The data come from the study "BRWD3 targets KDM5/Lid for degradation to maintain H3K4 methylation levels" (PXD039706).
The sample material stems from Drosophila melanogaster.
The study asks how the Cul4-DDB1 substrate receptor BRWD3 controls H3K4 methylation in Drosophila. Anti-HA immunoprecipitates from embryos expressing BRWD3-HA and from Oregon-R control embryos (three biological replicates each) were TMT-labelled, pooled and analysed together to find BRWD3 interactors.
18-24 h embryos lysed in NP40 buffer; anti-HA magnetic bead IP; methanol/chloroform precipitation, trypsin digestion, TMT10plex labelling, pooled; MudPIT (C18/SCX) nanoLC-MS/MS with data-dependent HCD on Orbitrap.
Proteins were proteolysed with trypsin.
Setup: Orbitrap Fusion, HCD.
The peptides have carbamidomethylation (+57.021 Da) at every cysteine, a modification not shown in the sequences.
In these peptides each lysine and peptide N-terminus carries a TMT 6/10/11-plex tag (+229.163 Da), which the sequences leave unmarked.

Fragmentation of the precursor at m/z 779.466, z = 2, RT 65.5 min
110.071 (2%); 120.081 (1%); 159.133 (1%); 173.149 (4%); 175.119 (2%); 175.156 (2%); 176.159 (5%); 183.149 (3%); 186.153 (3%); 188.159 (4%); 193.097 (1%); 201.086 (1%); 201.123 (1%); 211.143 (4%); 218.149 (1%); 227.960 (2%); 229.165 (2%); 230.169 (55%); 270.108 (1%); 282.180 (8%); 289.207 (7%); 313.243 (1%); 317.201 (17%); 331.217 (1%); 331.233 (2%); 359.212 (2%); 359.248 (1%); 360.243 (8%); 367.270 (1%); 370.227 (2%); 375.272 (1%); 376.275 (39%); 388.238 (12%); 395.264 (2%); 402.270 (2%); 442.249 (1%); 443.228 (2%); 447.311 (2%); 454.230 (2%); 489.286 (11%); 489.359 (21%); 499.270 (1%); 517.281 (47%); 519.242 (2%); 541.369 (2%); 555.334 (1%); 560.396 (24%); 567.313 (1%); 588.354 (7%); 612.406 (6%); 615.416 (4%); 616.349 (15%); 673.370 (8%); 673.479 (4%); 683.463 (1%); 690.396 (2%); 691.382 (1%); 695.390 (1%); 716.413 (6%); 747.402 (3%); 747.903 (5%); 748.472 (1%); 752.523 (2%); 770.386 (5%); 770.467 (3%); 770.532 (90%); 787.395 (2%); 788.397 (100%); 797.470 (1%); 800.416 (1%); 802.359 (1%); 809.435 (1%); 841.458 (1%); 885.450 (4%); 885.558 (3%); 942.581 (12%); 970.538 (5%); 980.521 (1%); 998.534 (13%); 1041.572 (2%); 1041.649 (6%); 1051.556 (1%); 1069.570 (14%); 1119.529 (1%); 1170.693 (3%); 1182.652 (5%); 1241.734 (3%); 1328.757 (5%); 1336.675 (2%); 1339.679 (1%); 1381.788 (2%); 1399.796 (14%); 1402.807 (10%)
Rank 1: SAEVGDPLALK
ID confidence: confident
Not ruled out: -
Formula: C64[13C]8H122N14[15N]2O21 | Monoisotopic mass: 1556.9180 Da | Share of listed intensity explained: 81% | Bond coverage: 10 of 10 | Order taken from the database: none
Fragment matches: 183.149 = PL-CO internal; 201.086 = AE internal; 211.143 = PL internal; 230.169 = cleaved tag; 270.108 = GDP internal; 282.180 = PLA internal; 289.207 = a1; 317.201 = b1; 359.248 = y1-NH3; 360.243 = a2; 370.227 = b2-H2O; 376.275 = y1; 388.238 = b2; 395.264 = PLAL internal; 489.286 = a3; 489.359 = y2; 499.270 = b3-H2O; 517.281 = b3; 560.396 = y3; 588.354 = a4; 616.349 = b4; 673.370 = b5; 673.479 = y4; 770.386 = b6-H2O; 770.532 = y5; 788.397 = b6; 885.450 = b7; 885.558 = y6; 942.581 = y7; 970.538 = a8; 980.521 = b8-H2O; 998.534 = b8; 1041.572 = a9; 1041.649 = y8; 1051.556 = b9-H2O; 1069.570 = b9; 1170.693 = y9; 1182.652 = b10; 1241.734 = y10